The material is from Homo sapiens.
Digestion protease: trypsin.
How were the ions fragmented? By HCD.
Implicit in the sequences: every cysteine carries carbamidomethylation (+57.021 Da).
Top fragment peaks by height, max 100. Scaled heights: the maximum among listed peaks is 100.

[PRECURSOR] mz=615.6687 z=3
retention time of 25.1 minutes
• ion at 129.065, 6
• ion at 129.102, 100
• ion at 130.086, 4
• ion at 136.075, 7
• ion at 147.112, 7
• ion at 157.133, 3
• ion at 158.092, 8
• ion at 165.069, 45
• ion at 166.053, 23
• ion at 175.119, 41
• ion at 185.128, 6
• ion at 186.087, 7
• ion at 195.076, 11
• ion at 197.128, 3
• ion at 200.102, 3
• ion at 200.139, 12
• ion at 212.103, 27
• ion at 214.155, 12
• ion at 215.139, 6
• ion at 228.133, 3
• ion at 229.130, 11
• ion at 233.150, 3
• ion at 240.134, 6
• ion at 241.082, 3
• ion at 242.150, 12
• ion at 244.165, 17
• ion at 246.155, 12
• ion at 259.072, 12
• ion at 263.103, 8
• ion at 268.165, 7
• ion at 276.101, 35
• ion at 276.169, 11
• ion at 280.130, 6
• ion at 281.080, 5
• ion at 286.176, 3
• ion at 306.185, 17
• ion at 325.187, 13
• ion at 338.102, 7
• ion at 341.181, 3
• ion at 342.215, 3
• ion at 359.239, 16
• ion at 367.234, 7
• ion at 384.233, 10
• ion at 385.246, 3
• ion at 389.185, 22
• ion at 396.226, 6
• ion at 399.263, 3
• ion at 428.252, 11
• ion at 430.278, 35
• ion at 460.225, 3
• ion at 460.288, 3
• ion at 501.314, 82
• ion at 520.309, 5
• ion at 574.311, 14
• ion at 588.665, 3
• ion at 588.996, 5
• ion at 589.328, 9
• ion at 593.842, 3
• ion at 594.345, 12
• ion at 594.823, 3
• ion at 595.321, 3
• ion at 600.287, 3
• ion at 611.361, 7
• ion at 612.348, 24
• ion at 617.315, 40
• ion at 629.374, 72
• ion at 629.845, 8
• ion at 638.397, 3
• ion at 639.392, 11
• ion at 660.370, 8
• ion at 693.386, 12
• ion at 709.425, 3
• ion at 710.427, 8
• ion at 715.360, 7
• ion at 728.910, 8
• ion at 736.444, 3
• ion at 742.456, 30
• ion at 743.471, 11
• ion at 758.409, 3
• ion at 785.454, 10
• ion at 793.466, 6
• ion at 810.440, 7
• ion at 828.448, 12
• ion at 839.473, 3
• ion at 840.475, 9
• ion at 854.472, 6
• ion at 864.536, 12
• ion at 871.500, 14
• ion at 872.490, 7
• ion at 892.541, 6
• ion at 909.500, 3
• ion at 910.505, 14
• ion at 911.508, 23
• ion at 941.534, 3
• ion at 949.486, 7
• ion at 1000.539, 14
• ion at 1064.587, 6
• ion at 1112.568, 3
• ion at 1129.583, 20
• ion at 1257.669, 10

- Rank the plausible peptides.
  M[+15.9949]QLAKKEEELQAALAR [99%]

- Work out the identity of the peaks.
  157.133 LA-CO internal, 158.092 y1-NH3, 175.119 y1, 185.128 LA internal, 200.102 QA internal, 200.139 AK internal, 212.103 b2-CH4SO, 214.155 QL-CO internal, 229.130 y2-NH3, 242.150 QL internal, 246.155 y2, 259.072 b2-NH3, 276.101 b2, 325.187 b3-CH4SO, 342.215 y3-NH3, 359.239 y3, 389.185 b3, 396.226 b4-CH4SO, 430.278 y4, 460.225 b4, 501.314 y5, 612.348 y6-NH3, 629.374 y6, 693.386 y12++, 728.910 y13++, 742.456 y7, 785.454 y14++, 840.475 y15-H2O++, 854.472 y8-NH3, 871.500 y8, 910.505 b8-CH4SO, 1000.539 y9, 1112.568 y10-NH3, 1129.583 y10, 1257.669 y11

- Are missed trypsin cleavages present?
  No cut occurred after K5 and K6, so the count is 2.

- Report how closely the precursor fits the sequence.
  We calculate m/z 615.6681, so the error is +0.9 ppm.

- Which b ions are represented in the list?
  b2, b3 and b4.